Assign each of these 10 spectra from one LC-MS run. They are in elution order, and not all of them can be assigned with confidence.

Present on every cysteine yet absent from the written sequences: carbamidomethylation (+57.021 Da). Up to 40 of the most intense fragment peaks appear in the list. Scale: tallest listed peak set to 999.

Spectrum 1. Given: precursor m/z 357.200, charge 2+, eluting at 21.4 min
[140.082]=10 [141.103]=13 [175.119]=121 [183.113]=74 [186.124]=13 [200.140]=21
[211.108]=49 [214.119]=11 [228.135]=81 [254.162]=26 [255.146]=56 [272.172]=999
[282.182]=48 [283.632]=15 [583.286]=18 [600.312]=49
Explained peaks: nothing assigned
First choice: unidentified

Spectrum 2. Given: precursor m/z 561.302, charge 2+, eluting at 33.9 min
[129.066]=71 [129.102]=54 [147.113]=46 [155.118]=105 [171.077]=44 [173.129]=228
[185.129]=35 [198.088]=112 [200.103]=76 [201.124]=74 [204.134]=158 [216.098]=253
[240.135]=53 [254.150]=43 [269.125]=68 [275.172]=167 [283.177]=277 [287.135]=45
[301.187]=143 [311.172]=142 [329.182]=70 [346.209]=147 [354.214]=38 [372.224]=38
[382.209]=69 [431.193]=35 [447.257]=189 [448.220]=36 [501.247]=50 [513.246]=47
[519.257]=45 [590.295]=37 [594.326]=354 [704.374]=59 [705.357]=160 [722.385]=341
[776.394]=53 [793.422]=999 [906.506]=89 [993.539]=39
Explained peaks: y1 (147.113); y2 (204.134); y3 (275.172); y4 (346.209); y5 (447.257); y6 (594.326); y7 (722.385); y8 (793.422); y9 (906.506); y10 (993.539); b2 (129.066); b3 (216.098); b4 (329.182); b8 (776.394); y1-H2O (129.102); y7-H2O (704.374); y7-NH3 (705.357); b3-H2O (198.088); b4-H2O (311.172); b5-H2O (382.209); a4 (301.187); int. SI-CO (173.129); int. IA (185.129); int. AQ (200.103); int. SI (201.124); int. AQFT (448.220)
First choice: AGSIAQFTAAGK
Confidence: 90%
Other candidates: none
PTMs: none
Residues whose order the peaks leave open: A1-G2

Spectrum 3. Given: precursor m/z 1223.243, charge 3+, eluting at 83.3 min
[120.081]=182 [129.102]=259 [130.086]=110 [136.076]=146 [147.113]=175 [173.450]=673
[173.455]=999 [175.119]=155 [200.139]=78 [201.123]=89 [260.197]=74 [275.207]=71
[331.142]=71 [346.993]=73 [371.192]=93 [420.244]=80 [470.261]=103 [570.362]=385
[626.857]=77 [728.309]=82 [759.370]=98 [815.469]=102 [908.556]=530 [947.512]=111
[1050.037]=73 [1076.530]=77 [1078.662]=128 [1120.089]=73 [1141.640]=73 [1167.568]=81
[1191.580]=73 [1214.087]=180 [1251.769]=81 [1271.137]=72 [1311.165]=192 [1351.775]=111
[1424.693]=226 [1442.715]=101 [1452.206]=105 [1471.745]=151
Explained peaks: nothing assigned
First choice: unidentified

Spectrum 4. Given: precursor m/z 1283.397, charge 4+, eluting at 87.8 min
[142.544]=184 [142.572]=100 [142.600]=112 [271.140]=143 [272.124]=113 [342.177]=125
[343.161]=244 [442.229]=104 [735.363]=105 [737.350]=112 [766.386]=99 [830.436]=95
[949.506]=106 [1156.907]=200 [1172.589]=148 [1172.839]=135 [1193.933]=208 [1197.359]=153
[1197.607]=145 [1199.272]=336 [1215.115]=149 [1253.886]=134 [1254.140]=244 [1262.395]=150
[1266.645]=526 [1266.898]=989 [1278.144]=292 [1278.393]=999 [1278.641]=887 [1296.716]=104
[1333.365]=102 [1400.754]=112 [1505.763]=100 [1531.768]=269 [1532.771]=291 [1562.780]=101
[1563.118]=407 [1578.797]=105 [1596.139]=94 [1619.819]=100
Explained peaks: nothing assigned
First choice: no peptide assigned

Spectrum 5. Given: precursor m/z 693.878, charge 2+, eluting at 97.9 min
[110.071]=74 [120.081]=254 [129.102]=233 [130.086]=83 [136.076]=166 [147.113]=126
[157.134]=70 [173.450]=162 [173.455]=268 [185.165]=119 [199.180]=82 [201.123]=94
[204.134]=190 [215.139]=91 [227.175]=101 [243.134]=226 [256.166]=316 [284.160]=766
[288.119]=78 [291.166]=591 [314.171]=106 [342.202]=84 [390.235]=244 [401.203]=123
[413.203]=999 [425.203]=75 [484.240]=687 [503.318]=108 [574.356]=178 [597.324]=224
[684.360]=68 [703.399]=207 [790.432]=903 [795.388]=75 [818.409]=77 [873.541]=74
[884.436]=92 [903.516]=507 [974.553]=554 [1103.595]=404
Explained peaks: nothing assigned
First choice: no peptide assigned

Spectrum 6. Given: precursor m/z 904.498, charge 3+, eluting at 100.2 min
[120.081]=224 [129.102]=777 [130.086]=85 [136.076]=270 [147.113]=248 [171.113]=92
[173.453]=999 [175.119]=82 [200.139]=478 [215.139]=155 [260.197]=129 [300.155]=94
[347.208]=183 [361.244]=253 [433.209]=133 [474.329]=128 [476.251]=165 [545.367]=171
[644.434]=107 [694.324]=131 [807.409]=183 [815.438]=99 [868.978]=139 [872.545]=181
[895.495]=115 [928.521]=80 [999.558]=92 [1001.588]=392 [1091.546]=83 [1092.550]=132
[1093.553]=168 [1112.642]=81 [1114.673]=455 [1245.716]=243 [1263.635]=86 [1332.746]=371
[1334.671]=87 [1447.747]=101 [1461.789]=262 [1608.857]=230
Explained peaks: y1 (175.119); y8 (815.438); y9 (928.521); y10 (999.558); y11 (1112.642); a2 (129.102)
First choice: GVLAM(+15.99)IKDIADQTNLLALNAAIEAAR
Confidence: 60%
Other candidates: none

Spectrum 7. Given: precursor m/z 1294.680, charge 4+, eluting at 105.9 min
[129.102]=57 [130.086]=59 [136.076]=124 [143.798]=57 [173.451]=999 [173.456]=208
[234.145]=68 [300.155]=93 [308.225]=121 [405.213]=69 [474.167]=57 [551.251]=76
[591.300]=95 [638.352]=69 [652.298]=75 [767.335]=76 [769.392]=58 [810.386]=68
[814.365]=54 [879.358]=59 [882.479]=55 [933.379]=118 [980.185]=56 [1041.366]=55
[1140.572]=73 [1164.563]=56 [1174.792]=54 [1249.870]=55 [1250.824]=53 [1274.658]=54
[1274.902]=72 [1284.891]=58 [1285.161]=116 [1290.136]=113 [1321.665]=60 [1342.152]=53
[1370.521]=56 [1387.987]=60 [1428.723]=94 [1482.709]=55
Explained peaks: nothing assigned
First choice: no reliable match

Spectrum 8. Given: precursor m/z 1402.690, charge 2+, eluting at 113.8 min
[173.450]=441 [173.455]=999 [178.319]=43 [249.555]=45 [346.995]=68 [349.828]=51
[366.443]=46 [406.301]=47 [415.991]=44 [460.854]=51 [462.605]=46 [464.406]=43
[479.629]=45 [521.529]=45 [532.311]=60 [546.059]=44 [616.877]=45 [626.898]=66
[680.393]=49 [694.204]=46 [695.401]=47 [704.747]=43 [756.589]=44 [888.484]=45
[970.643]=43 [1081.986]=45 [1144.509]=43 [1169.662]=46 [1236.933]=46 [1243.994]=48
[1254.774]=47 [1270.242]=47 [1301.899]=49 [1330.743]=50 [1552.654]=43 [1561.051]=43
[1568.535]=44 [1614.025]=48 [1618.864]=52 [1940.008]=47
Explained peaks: nothing assigned
First choice: unknown

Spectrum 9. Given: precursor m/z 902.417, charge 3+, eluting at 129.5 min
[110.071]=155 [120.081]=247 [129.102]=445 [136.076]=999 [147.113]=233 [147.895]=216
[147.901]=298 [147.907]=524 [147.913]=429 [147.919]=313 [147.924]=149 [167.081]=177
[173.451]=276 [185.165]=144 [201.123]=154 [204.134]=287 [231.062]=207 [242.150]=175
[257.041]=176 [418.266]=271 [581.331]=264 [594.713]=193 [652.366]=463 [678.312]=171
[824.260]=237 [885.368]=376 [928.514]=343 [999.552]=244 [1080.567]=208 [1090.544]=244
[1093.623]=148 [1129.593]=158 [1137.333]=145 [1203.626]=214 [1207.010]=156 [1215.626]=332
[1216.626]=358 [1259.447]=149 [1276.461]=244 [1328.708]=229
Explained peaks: nothing assigned
First choice: unassigned

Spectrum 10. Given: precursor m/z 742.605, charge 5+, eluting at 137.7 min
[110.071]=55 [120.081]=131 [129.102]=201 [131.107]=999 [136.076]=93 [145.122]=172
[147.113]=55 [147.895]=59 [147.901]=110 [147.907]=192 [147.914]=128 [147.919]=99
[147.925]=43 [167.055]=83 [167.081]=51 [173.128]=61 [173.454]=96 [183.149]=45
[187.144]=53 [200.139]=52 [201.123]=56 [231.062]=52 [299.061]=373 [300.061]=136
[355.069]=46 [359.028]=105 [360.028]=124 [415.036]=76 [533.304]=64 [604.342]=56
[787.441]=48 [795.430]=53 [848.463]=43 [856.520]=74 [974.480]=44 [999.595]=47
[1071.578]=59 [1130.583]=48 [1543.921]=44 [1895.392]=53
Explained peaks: nothing assigned
First choice: unknown

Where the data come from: Organisms in this study: Sulfurospirillum multivorans and Sulfurospirillum cavolei NBRC 109482. Proteomics of Sulfurospirillum multivorans and Sulfurospirillum cavolei to study fermentative hydrogen production. Cells were grown on pyruvate alone (fermentation) or pyruvate with fumarate as electron acceptor (respiration), and their proteomes were compared to identify the hydrogenase and enzymes involved in fermentation. Sample details: material: cells; extract: crude extract, short SDS gel cleanup. The digestion used trypsin. Acquired on Orbitrap Fusion with HCD.